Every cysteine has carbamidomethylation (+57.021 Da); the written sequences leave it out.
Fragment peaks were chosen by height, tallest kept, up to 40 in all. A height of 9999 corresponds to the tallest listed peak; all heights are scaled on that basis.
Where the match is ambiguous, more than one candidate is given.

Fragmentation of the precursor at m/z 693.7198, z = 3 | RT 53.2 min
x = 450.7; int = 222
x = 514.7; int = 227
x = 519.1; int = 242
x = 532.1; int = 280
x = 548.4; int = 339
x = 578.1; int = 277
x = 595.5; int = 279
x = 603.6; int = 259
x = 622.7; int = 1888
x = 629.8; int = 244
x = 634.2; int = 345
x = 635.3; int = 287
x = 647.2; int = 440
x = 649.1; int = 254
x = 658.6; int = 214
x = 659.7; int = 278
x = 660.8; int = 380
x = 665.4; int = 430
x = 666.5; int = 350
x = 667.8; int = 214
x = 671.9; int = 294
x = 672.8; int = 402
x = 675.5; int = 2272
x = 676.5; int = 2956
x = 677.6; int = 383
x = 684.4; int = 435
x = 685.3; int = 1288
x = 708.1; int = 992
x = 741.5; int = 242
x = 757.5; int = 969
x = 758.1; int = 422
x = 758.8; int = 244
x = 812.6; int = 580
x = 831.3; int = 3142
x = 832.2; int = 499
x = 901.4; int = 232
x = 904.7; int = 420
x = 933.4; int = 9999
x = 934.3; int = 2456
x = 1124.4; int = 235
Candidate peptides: {"TLGFM(ox)VPALAHIAVQEPLR": 0.99}
Calculated monoisotopic mass: 2078.1347 Da
Error: +1.4 ppm
Bond coverage: 8 of 18
Taxon: Trypanosoma brucei
Precursor neutral mass: 2078.138 Da
Peak annotations: 532.1: y9(2+) | 622.7: y17(3+) | 647.2: b6-H2O | 665.4: b6 | 708.1: y13(2+) | 741.5: y6 | 757.5: y14(2+) | 812.6: y7 | 831.3: y15(2+) | 904.7: y16(2+) | 933.4: y17(2+)

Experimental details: The specimen is from Trypanosoma brucei. The study characterises the Trypanosoma brucei ER-associated mRNA-binding protein ERBP1. Proteins co-purifying with TAP-tagged ERBP1 from bloodstream-form cells were identified by LC-MS in three independent experiments, with TAP-GFP cell lines as control. Recorded for this sample: material: bloodstream-form cells, affinity-purified protein complexes; extract: tandem affinity purification eluate. Digested with trypsin. Tandem mass spectra were obtained on LTQ Orbitrap by means of CID fragmentation. Expect fragment mass errors of up to 0.5 m/z.